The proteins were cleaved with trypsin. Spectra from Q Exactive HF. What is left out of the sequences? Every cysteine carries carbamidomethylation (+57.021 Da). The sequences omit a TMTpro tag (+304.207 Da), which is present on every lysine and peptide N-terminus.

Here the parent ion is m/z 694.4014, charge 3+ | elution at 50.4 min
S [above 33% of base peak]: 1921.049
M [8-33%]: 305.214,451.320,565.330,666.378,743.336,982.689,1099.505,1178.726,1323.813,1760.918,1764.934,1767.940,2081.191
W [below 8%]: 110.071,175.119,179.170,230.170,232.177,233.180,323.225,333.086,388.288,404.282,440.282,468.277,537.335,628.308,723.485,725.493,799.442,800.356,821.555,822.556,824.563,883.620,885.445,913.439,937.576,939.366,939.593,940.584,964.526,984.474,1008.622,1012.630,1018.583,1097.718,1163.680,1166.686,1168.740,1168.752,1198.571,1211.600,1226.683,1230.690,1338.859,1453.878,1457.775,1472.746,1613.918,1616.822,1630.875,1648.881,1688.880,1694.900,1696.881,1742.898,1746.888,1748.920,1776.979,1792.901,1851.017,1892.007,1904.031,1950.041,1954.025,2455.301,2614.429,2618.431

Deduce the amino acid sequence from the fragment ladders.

Converting the precursor at m/z 694.4014 (3+) to neutral mass gives 2080.182 Da.

y series, read from the C-terminus, starting from water plus a proton (19.018):
y1 451.320: +432.302 = K(+304.21)
y2 883.620: +432.300 = K(+304.21)
y3 982.689: +99.069 = V
y4 1097.718: +115.029 = D
y5 1168.752: +71.034 = A
y7 1338.859: +170.107 = a gap that may be A + V, or G + L/I (this step gives no order)
y8 1453.878: +115.019 = D
y9 1613.918: +160.040 = C(+57.02)
Whole peptide (MH+) minus the last y ion: 467.27 = Y with the terminal +304.21

In the b series, reading runs from the N-terminus and begins at a proton (1.007):
b1 468.277: +467.270 = Y with the terminal +304.21
b2 628.308: +160.031 = C(+57.02)
b3 743.336: +115.028 = D
b4 800.356: +57.020 = G
b5 913.439: +113.083 = L/I
b6 984.474: +71.035 = A
b7 1099.505: +115.031 = D
b8 1198.571: +99.066 = V
b9 1630.875: +432.304 = K(+304.21)
Step from the final b ion to the whole peptide (MH+ - H2O): 432.30 = K(+304.21)

YCDGIADVKK is the matched peptide, and its calculated mass is 2080.181 Da. The masses do not tell L from I, so that choice is not read from the ladders.

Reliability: confident
Assigned peaks: 305.214 is whole tag, 440.282 is a1, 451.320 is y1, 468.277 is b1, 628.308 is b2, 743.336 is b3, 800.356 is b4, 883.620 is y2, 885.445 is a5, 913.439 is b5, 982.689 is y3, 984.474 is b6, 1097.718 is y4, 1099.505 is b7, 1168.752 is y5, 1198.571 is b8, 1338.859 is y7, 1453.878 is y8, 1613.918 is y9, 1630.875 is b9, 2081.191 is precursor